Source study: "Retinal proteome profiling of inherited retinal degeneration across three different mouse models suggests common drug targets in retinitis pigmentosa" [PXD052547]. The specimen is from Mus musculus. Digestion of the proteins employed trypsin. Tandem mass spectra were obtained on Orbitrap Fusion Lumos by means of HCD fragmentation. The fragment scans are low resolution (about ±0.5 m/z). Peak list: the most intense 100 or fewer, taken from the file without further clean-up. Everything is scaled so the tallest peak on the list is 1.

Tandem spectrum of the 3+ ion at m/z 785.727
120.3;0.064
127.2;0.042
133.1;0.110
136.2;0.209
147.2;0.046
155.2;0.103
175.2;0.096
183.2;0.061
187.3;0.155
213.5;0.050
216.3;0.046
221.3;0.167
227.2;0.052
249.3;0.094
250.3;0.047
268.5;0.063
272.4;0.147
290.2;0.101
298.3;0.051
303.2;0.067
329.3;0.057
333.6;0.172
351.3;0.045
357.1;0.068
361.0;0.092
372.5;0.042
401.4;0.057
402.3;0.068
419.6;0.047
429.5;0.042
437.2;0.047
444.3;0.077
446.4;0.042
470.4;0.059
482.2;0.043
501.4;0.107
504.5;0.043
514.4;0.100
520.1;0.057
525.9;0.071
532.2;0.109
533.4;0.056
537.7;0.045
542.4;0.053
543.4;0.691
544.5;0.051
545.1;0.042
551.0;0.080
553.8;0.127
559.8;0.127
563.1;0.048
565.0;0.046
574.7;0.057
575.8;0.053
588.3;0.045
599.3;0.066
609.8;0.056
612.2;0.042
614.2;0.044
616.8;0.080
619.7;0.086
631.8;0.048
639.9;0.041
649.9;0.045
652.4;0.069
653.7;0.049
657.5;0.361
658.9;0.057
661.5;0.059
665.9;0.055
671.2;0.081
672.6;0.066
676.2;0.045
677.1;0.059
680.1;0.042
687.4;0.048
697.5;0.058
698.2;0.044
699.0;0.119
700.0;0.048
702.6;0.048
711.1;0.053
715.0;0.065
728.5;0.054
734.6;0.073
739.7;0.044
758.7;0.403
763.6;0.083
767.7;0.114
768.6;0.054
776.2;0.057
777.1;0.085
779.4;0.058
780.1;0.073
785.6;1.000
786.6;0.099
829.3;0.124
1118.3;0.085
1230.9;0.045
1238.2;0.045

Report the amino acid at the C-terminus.
R = arginine.

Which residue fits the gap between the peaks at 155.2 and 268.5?
A difference of 113.3 is observed; it matches leucine or isoleucine (L/I), residue mass 113.1.

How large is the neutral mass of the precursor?
2354.159 Da; that is (m/z − 1.00728) times 3.

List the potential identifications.
GPITYSLAGTYIC(cam)EATNPIGTR
Conf.: very strong
Next best: none in contention

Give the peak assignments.
127.2,a2
136.2,Imm-Y
155.2,b2
175.2,y1
268.5,b3
272.4,y5(2+)
329.3,y6(2+)
351.3,b4-H2O
446.4,y4
514.4,b5-H2O
532.2,b5
543.4,y5
544.5,y5 isotope
563.1,b11(2+)
616.8,y11(2+)
619.7,b12(2+)
657.5,y6
698.2,y12(2+)
758.7,y7
777.1,y14(2+)
780.1,parent-H2O(3+)

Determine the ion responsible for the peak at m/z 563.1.
The peak at m/z 563.1 comes from b11(2+), that is, the first 11 residues (GPITYSLAGTY), charge 2+.

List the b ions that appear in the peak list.
b2, b3, b5, b11 and b12.

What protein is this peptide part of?
Nectin-1 (Nectin1, Q9JKF6), residues 304 to 325.

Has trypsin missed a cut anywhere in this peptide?
None were missed.